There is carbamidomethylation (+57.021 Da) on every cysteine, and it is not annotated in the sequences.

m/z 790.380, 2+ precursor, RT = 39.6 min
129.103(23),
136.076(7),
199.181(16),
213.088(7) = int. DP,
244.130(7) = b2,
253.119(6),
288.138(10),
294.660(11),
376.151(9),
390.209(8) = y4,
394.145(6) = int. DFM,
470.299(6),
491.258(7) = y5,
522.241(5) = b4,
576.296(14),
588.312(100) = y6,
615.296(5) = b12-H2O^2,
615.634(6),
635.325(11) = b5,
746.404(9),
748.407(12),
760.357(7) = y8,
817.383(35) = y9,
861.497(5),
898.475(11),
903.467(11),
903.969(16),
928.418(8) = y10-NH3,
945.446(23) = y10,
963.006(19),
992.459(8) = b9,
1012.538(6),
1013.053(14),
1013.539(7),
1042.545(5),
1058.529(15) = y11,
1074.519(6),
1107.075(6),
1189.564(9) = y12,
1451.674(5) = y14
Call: KDFMIQGGDPTGTGR
Est. probability: 99%
Other contenders: none
PTMs: none
Chemical formula: C66H106N20O23S
Monoisotopic mass: 1578.7460 Da
Bonds covered: 10 of 14
Source protein: Peptidyl-prolyl cis-trans isomerase-like 1 (PPIL1, Q9Y3C6)
Residues: 58-72
Organism: Homo sapiens
Observed mass: 1578.745 Da
Order taken from the database: G8-D9, G12-R15

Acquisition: Organism of origin: Homo sapiens. Ions fragmented via HCD.